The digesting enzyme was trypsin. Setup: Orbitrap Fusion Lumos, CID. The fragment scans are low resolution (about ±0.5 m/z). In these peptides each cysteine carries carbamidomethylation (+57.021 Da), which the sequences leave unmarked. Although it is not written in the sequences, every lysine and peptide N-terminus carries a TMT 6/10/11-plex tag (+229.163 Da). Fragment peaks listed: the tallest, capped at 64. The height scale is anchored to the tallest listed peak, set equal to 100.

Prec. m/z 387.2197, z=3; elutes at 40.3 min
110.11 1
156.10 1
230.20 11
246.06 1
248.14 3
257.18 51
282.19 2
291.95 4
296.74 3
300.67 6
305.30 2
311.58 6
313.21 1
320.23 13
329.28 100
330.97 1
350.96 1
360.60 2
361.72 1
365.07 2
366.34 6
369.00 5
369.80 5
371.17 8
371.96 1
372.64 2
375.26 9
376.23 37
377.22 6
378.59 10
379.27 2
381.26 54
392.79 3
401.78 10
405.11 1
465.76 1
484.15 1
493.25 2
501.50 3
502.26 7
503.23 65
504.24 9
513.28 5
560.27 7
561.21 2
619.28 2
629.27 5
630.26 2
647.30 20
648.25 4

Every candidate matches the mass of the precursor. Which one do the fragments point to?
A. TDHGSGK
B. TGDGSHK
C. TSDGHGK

Final answer: B, TGDGSHK. Matched ions (b and y): 5 for A, 10 for B and 4 for C.

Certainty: 95%
Explained peaks: 257.18 y2^2+; 300.67 y3^2+; 320.23 y4-H2O^2+; 329.28 y4^2+; 371.17 b2-NH3; 376.23 y1; 377.22 y1 isotope; 381.26 parent-H2O^3+; 392.79 b6^2+; 503.23 b3; 504.24 b3 isotope; 513.28 y2; 560.27 b4; 561.21 b4 isotope; 629.27 b5-H2O; 630.26 b5-H2O isotope; 647.30 b5; 648.25 b5 isotope